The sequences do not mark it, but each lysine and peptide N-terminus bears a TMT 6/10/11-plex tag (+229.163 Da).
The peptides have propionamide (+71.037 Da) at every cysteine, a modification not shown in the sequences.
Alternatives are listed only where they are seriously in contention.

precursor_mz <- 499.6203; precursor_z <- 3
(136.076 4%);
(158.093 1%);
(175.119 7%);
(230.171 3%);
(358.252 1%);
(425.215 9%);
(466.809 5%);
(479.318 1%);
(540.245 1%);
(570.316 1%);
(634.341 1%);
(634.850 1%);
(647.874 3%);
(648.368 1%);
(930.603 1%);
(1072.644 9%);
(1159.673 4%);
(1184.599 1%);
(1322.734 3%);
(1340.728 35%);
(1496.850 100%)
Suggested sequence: QKLEDSYR
Estimated confidence: 99%
Elemental formula: C60[13C]8H111N15[15N]2O20
Mass error: -0.6 ppm
Share of listed intensity explained: 75%
Backbone bonds with an ion: 6 of 7
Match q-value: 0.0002
Source protein: Spectrin alpha chain, non-erythrocytic 1 (Sptan1, P16546)
Position in protein: 38-45
Protein's organism: Mus musculus
Precursor neutral mass: 1495.839 Da
Marked peaks: 136.076: immonium Y, 158.093: y1-NH3, 175.119: y1, 230.171: intact tag, 358.252: b2^2, 425.215: y3, 479.318: b4^2, 540.245: y4, 570.316: y7^2, 1072.644: b5, 1159.673: b6, 1322.734: b7, 1496.850: precursor

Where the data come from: Origin (species): Mus musculus. Recorded for this sample: material: brain myelin; mixed conditions: wild type and FA2H knockout at 6, 13 and 17 months. enzyme=trypsin. Analysis was carried out on LTQ Orbitrap Velos. Processing: isotope clusters collapsed and converted to charge 1; other peaks left as measured.